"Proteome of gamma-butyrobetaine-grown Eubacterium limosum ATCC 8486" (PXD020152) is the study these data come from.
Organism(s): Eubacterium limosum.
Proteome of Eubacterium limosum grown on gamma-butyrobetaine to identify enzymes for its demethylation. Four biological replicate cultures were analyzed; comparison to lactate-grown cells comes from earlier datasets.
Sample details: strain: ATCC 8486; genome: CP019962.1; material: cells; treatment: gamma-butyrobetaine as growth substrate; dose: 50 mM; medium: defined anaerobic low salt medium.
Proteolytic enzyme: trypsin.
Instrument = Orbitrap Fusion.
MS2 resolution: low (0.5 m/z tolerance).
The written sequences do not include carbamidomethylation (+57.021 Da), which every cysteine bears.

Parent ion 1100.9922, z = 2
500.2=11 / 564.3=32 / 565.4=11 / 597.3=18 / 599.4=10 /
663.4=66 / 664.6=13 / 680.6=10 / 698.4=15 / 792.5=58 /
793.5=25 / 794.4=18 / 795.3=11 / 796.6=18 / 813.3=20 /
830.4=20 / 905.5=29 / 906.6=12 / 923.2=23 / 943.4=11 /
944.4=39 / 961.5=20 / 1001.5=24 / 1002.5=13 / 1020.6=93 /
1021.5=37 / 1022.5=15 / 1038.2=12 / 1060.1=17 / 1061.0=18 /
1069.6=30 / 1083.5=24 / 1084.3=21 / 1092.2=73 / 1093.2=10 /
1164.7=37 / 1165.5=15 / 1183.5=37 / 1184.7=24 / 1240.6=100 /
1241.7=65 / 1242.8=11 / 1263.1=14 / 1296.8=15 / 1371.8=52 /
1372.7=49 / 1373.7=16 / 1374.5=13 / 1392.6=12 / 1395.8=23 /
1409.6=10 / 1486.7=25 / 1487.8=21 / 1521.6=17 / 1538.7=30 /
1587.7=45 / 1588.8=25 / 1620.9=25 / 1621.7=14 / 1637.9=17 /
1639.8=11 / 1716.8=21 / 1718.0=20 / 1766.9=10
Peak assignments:
ion	m/z
y4	564.3
y4 iso1	565.4
b5-NH3	597.3
y5	663.4
y5 iso1	664.6
b6-NH3	698.4
y6	792.5
y6 iso1	793.5
b7-NH3	813.3
b7	830.4
y7	905.5
y7 iso1	906.6
b8-H2O	943.4
b8-NH3	944.4
b8	961.5
b9-NH3	1001.5
y8	1020.6
y8 iso1	1021.5
prec-H2O^2	1092.2
y9	1183.5
y9 iso1	1184.7
y10	1240.6
y10 iso1	1241.7
y11	1371.8
y11 iso1	1372.7
b12-NH3	1392.6
b12	1409.6
y12	1486.7
y12 iso1	1487.8
b13-NH3	1521.6
b13	1538.7
y13	1587.7
y13 iso1	1588.8
y14	1716.8
b15	1766.9
Leading candidate: QNLEETDMGYDLEVEM[Oxidation]IR [0.99]
Mods: oxidation on M16
Cleavages seen: 12 of 17
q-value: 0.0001
Protein: Phosphoenolpyruvate hydrolase family protein (B2M23_05605, A0AAC9QSX3)
Protein positions: 133-150
Organism: Eubacterium limosum